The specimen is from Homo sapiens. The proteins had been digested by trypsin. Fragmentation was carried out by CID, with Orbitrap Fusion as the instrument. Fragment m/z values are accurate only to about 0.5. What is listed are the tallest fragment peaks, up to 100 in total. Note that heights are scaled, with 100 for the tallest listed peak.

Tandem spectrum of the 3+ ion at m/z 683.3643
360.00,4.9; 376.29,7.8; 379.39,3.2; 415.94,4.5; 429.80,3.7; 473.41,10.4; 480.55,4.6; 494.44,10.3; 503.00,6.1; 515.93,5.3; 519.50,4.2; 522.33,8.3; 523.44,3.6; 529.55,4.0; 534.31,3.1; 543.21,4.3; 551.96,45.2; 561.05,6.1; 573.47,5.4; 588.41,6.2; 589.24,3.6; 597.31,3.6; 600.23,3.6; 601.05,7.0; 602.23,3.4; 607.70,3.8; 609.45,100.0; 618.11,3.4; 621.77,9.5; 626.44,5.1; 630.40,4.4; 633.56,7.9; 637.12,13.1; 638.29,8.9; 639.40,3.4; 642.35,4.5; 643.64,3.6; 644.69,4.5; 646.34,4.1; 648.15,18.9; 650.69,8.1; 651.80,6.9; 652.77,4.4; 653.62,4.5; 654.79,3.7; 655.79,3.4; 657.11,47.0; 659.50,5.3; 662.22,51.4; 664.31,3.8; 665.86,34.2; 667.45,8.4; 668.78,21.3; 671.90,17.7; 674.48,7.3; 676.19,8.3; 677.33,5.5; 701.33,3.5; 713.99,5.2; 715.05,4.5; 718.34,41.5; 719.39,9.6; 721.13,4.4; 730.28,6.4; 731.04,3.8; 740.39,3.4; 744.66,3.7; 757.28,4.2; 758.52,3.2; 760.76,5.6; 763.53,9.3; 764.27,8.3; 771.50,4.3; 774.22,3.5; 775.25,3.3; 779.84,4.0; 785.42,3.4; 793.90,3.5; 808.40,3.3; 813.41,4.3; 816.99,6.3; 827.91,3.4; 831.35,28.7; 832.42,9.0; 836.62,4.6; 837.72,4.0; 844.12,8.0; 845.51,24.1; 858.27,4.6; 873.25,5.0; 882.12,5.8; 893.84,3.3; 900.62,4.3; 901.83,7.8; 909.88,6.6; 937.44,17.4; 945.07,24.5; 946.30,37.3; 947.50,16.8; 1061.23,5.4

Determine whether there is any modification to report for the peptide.
Yes. To report: a TMT 6/10/11-plex tag on the N-terminus.

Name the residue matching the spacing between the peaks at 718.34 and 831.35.
They sit 113.01 apart, and that matches leucine or isoleucine (L/I) (residue mass 113.08).

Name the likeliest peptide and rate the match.
1. [TMT6plex]-RAWNTEDDLPVYLAR [confident]

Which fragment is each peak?
494.44 b6 2+; 522.33 y4; 523.44 y4 M+1; 551.96 b7 2+; 609.45 b8 2+; 665.86 b9 2+; 718.34 y6; 719.39 y6 M+1; 757.28 b4; 764.27 b11 2+; 831.35 y7; 832.42 y7 M+1; 845.51 b12 2+; 937.44 b14 2+; 946.30 y8; 947.50 y8 M+1

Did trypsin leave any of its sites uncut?
1: after R1.

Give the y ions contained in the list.
y4, y6, y7 and y8.

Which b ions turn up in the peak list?
b4, b6, b7, b8, b9, b11, b12 and b14.

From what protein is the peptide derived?
Isoform LCRMP-1 of Dihydropyrimidinase-related protein 1 (CRMP1, Q14194-2), residues 6 to 20.